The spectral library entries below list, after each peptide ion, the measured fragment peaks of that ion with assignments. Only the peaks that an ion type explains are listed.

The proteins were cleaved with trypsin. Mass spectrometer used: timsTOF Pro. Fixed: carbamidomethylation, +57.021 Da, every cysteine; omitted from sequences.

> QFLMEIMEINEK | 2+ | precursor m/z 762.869
1249.608	129 (y10)
1137.530	263 (y9+i)
1136.530	251 (y9)
1005.492	64 (y8)
876.438	587 (y7)
753.861	999 (precursor-18(2+))
745.352	363 (b6-17)
632.318	130 (y5)
632.268	182 (b5-17)
503.277	65 (y4)
503.226	405 (b4-17)
486.215	69 (EINE internal)
390.193	440 (y3)
389.214	358 (b3)
374.170	266 (LME internal)
372.186	87 (b3-17)
Probability: 0.99

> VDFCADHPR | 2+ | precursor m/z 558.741
1017.418	163 (y8)
902.381	887 (y7)
755.318	999 (y6)
595.290	806 (y5)
524.252	216 (y4)
507.225	132 (y4-17)
409.226	394 (y3)
392.203	122 (y3-17)
Probability: 0.99

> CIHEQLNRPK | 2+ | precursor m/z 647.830
1051.509	59 (b8)
1021.540	595 (y8)
884.484	999 (y7)
867.455	134 (y7-17)
866.481	70 (y7-18)
781.365	110 (b6)
755.442	676 (y6)
668.271	162 (b5)
651.240	50 (b5-17)
639.319	317 (precursor-17(2+))
638.823	202 (precursor-18(2+))
627.387	432 (y5)
574.782	83 (b9(2+))
567.812	74 (y9(2+))
540.217	199 (b4)
526.257	168 (b8(2+))
514.303	187 (y4)
511.273	847 (y8(2+))
502.767	107 (y8-17(2+))
502.271	103 (y8-18(2+))
497.274	109 (y4-17)
411.177	426 (b3)
400.259	120 (y3)
393.160	93 (b3-18)
267.106	81 (HE internal)
246.123	111 (a2)
Probability: 0.99

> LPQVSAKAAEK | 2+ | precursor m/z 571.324
1028.556	94 (y10)
931.505	329 (y9)
913.503	46 (y9-18)
866.492	58 (b9)
803.451	674 (y8)
704.380	389 (y7)
686.382	41 (y7-18)
617.351	65 (y6)
562.318	39 (precursor-18(2+))
546.316	81 (y5)
514.784	999 (y10(2+))
483.251	38 (PQVSA internal)
466.263	128 (y9(2+))
457.251	52 (y9-18(2+))
438.267	55 (b4)
352.695	41 (y7(2+))
347.188	56 (y3)
339.198	75 (b3)
325.181	68 (PQV internal)
Probability: 0.99